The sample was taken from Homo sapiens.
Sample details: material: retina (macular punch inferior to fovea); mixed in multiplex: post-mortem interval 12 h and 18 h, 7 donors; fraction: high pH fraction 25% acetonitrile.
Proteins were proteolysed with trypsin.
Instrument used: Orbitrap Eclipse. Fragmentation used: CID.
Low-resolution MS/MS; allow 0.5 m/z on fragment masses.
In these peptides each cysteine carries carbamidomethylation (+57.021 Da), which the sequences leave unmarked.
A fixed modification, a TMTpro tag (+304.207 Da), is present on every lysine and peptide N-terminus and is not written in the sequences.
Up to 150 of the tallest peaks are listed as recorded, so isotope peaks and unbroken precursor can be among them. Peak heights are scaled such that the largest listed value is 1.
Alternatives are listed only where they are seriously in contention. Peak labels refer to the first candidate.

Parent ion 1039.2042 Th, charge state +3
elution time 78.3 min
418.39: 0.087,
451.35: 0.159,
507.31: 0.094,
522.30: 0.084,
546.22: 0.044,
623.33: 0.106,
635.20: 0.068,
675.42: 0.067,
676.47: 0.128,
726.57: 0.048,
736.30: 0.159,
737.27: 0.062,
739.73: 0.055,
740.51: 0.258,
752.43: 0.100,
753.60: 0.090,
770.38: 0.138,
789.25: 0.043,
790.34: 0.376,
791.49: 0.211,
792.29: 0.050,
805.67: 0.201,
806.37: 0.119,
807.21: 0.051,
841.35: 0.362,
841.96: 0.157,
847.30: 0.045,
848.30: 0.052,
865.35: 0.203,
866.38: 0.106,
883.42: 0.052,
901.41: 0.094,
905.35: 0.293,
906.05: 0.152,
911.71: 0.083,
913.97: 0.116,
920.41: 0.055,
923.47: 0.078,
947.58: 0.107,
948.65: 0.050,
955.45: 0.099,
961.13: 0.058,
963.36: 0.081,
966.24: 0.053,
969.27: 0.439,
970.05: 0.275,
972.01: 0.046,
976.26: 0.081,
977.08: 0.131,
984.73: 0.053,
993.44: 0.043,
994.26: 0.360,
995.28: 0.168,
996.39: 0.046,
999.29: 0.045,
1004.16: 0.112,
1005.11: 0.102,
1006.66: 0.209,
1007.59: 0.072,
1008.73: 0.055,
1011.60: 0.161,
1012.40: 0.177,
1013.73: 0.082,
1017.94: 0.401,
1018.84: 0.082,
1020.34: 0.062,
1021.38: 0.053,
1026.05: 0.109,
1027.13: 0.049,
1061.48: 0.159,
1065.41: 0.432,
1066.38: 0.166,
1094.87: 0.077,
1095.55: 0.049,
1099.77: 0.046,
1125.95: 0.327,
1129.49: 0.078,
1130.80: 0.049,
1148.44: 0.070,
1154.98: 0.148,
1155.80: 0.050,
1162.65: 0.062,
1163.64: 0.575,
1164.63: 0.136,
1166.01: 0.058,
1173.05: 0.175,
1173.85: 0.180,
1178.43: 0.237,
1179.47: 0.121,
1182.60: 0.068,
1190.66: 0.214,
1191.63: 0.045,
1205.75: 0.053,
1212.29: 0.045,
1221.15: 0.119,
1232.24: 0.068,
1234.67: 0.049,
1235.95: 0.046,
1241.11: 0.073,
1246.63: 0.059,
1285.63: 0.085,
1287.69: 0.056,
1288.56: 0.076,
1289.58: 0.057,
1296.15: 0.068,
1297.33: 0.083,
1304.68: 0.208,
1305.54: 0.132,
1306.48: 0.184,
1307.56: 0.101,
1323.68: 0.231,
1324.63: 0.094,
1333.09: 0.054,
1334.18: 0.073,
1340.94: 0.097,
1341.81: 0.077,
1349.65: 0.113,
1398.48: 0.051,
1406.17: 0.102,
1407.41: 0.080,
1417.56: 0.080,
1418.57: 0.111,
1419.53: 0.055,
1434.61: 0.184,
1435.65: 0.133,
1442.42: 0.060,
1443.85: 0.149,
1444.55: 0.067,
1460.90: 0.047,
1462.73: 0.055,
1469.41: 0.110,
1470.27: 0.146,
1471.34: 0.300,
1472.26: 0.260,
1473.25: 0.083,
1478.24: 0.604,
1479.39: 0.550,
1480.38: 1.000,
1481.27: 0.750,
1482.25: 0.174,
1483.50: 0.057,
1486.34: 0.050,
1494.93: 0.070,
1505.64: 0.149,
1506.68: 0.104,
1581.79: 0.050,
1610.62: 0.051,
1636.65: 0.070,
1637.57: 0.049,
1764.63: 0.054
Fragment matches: 507.31 -> y4 | 635.20 -> y5 +Q | 736.30 -> y6 +T | 865.35 -> y7 +E | 994.26 -> y8 +E | 1065.41 -> y9 +A | 1178.43 -> y10 +L | 1306.48 -> y11 +Q | 1434.61 -> y12 +Q | 1505.64 -> y13 +A | 1636.65 -> y14 +M | 947.58 -> y16^2 +EQ | 1163.64 -> y17^2 +K | 1221.15 -> y18^2 +D | 1285.63 -> y19^2 +E | 1349.65 -> y20^2 +Q | 546.22 -> b2 +LQ | 675.42 -> b3 +E | 790.34 -> b4 +D | 676.47 -> b6^2 +KE | 740.51 -> b7^2 +Q | 841.35 -> b9^2 +MA | 905.35 -> b10^2 +Q | 969.27 -> b11^2 +Q | 1026.05 -> b12^2 +L | 1061.48 -> b13^2 +A | 1125.95 -> b14^2 +E | 1190.66 -> b15^2 +E | 1241.11 -> b16^2 +T | 1471.34 -> b20^2 | 847.30 -> y7-H2O | 848.30 -> y7-NH3 | 1288.56 -> y11-H2O | 1417.56 -> y12-NH3 | 1323.68 -> a6 | 737.27 -> y6 isotope | 791.49 -> b4 isotope | 866.38 -> y7 isotope | 995.28 -> y8 isotope | 1066.38 -> y9 isotope | 1179.47 -> y10 isotope | 1289.58 -> y11-H2O isotope | 1307.56 -> y11 isotope | 1435.65 -> y12 isotope | 1506.68 -> y13 isotope | 1637.57 -> y14 isotope
Putative peptide: LQEDKEQMAQQLAEETQGFQR
Reliability: 99%
Formula: C120[13C]14H217N33[15N]4O45S; Calculated monoisotopic mass: 3114.5901 Da; Mass error: +0.2 ppm; Bonds covered: 18 of 20; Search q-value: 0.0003; From protein: Plectin (PLEC, Q15149); Position in protein: 2483-2503; Taxon: Homo sapiens; Neutral mass: 3114.591 Da